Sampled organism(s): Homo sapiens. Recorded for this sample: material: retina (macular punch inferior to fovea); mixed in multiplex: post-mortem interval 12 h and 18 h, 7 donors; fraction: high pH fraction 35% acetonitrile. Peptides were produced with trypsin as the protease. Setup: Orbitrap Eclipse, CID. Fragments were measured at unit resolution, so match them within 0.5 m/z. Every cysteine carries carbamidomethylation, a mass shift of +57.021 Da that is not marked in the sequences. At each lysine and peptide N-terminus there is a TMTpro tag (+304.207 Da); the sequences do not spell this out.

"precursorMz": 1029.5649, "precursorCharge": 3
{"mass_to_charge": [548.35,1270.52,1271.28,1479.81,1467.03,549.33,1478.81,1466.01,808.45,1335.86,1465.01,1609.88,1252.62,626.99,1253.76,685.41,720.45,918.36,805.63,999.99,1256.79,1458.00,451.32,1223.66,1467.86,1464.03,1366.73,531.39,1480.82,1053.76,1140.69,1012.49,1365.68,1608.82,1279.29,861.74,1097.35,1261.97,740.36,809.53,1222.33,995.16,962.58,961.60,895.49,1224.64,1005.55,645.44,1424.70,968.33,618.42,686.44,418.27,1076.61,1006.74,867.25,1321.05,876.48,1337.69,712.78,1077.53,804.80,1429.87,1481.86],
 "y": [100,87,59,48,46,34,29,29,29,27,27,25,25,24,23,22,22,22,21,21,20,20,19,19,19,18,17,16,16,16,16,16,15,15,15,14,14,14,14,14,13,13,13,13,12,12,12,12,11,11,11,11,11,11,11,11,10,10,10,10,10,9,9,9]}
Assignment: ILNYSQNDLIGQSLFDYLHPK (firm, 99%)
Theoretical neutral mass: 3085.6734 Da; Error: -0.2 ppm; Share of listed intensity explained: 44%; Bond coverage: 14 of 20; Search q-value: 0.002; Source protein: Basic helix-loop-helix ARNT-like protein 1 (BMAL1, O00327); Residues: 179-199; Protein's organism: Homo sapiens; Precursor neutral mass: 3085.673 Da
Annotation: [(418.27, "b1"), (451.32, "y1"), (531.39, "b2"), (548.35, "y2"), (549.33, "y2 iso1"), (645.44, "b3"), (685.41, "y3"), (686.44, "y3 iso1"), (740.36, "b10(2+)"), (804.80, "y11(2+)"), (808.45, "b4"), (809.53, "b4 iso1"), (861.74, "y12(2+)"), (895.49, "b5"), (961.60, "y5"), (1005.55, "b6-H2O"), (1076.61, "y6"), (1223.66, "y7"), (1252.62, "b8"), (1253.76, "b8 iso1"), (1270.52, "b19(2+)"), (1337.69, "a9"), (1365.68, "b9"), (1478.81, "b10"), (1608.82, "y11")]